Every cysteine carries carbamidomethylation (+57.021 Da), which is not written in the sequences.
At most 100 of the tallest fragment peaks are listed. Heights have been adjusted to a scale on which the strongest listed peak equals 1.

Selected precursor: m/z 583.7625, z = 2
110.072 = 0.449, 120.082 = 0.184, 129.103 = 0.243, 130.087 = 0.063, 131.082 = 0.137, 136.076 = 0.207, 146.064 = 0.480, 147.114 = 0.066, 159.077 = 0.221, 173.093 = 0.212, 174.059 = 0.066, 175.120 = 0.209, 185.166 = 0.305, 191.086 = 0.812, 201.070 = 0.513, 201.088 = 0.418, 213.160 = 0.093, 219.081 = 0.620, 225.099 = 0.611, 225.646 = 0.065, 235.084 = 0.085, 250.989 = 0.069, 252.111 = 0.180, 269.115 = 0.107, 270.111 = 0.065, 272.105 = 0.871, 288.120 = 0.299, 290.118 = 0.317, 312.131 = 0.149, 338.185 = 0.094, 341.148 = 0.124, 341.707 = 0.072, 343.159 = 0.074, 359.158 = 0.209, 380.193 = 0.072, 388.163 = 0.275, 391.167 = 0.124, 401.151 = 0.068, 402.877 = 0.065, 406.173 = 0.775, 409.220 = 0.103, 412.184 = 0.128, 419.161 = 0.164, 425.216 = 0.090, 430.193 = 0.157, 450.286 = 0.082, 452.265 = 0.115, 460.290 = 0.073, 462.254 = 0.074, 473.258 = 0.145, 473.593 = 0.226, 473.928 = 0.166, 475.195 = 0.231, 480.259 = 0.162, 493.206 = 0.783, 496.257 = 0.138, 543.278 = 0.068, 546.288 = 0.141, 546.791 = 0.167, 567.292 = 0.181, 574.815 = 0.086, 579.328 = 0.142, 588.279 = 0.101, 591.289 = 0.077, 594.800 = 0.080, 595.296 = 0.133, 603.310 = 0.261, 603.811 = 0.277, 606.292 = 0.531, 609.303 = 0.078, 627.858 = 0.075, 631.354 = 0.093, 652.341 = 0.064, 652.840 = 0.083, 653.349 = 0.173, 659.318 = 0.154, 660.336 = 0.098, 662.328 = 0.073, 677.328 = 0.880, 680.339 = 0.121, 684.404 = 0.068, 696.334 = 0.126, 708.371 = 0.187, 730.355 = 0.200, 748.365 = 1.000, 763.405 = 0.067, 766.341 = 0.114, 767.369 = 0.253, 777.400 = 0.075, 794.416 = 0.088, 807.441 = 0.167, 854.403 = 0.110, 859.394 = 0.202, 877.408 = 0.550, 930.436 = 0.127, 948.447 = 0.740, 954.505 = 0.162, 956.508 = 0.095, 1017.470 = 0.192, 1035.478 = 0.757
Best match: MSAEAALSHSY 0.99
Formula: C49H75N13O18S | Monoisotopic mass: 1165.5074 Da | Mass error: +2.6 ppm | Explained intensity: 64% | From protein: Cyclin-dependent kinase 18 (CDK18, Q07002) | Location: 414-424 | Order not fixed by the main ion series: S10-Y11
Peak identities: y7+ 748.365, y6+ 677.328, b3-H2O+ 272.105, a2+ 191.086, y4+ 493.206, y3+ 406.173, y10+ 1035.478, y9+ 948.447, b2+ 219.081, internal-SH 225.099, y8+ 877.408, y5+ 606.292, b2-H2O+ 201.070, immonium H 110.072, internal-AE 201.088, b3+ 290.118, internal-SAE 288.120, y3-H2O+ 388.163, y4-H2O+ 475.195, internal-SA 159.077, internal-AE-CO 173.093, internal-SAEA 359.158, immonium Y 136.076, y8-H2O+ 859.394, y7-H2O+ 730.355, y10-H2O+ 1017.470, b4+ 419.161, y6-H2O+ 659.318, internal-SHS 312.131, internal-SA-CO 131.082, y9-H2O+ 930.436, a4+ 391.167, y2+ 269.115, internal-ALSH 409.220, y5-H2O+ 588.279, internal-LSH 338.185, internal-LSHS 425.216, b4-H2O+ 401.151, internal-SAE-H2O 270.111

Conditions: The analysed material came from Homo sapiens. Note that fragmentation was by HCD.